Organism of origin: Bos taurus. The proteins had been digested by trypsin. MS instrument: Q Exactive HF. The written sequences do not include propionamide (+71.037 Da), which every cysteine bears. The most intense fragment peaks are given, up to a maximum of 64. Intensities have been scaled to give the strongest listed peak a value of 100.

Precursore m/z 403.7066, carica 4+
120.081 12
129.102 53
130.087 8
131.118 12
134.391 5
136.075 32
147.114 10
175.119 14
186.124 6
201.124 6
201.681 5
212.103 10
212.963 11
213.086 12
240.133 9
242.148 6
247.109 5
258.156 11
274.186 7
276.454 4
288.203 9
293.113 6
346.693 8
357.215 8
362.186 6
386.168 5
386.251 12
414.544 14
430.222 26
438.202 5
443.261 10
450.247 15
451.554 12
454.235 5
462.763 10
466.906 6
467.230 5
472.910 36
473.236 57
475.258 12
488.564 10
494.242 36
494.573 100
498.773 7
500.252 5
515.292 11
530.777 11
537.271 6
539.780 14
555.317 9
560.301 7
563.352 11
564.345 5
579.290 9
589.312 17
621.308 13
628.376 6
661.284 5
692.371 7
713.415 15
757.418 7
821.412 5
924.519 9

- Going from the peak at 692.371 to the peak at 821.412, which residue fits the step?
  The gap comes to 129.041. The residue that fits is glutamate (E), residue mass 129.043.

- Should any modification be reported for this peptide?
  Yes, modified as follows: oxidation on M11.

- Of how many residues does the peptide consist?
  12 residues long.

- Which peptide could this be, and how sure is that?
  #1 IQEYEKELEKM(+15.99)R	very high, 99%

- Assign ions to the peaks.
  136.075: immonium Y; 589.312: y9-64(2+); 450.247: y3; 539.780: y8(2+); 175.119: y1; 414.544: y9(3+); 621.308: y9(2+); 386.251: y3-64; 475.258: y7(2+); 258.156: y2-64; 515.292: y4-64; 530.777: y8-18(2+); 443.261: y7-64(2+); 579.290: y4; 346.693: y5(2+); 757.418: y6-64; 692.371: y5; 242.148: b2; 628.376: y5-64; 821.412: y6; 500.252: y11(3+)

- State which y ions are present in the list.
  y1, y3, y4, y5, y6, y7, y8, y9 and y11.

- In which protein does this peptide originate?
  ATP synthase peripheral stalk subunit d, mitochondrial (ATP5PD, P13620), residues 112 to 123.